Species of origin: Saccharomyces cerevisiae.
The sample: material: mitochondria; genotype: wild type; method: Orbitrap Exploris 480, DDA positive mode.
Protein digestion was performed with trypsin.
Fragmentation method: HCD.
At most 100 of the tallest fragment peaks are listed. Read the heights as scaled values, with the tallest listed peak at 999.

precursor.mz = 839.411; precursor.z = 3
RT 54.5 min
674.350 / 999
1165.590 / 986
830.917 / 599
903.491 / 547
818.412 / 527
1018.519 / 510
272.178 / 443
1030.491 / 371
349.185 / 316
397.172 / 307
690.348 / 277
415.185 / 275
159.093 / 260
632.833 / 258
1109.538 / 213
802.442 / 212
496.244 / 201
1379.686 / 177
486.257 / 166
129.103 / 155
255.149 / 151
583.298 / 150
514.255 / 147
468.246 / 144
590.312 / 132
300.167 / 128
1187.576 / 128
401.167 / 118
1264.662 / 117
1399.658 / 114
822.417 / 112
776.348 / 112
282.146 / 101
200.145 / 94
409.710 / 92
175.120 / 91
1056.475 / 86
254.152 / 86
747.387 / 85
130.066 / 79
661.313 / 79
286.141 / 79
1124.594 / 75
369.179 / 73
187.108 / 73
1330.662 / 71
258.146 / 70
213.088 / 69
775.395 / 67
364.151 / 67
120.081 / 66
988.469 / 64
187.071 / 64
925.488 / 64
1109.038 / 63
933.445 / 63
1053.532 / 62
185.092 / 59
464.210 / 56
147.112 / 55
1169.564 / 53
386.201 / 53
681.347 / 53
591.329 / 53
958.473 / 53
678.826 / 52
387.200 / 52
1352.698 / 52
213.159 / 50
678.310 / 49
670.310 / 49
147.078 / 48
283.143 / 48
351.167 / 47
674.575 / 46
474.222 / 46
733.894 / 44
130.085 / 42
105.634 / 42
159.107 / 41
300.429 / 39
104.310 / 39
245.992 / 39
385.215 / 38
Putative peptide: WLSTDLRDGNQSLPDPMSVEQK (prob. 90%)
Modified residues: none | Molecular formula: C107H170N30O38S | Monoisotopic mass: 2515.2013 Da | Intensity explained: 31% | Backbone bonds with an ion: 8 of 21 | Observed mass: 2515.211 Da | Order taken from the database: T4-L13, P16-M17, S18-Q21
What each peak is: 129.10 = y1-H2O | 130.09 = y1-NH3 | 147.11 = y1 | 159.09 = imm. W | 258.15 = y2-NH3 | 272.18 = a2 | 300.17 = b2 | 386.20 = y3-H2O | 387.20 = b3 | 409.71 = y7^2 | 486.26 = y4-NH3 | 514.26 = b9-NH3^2 | 590.31 = y5 | 678.31 = b12-H2O^2 | 678.83 = b12-NH3^2 | 818.41 = y7 | 933.45 = y8 | 1030.49 = y9 | 1109.04 = y20^2 | 1165.59 = y21^2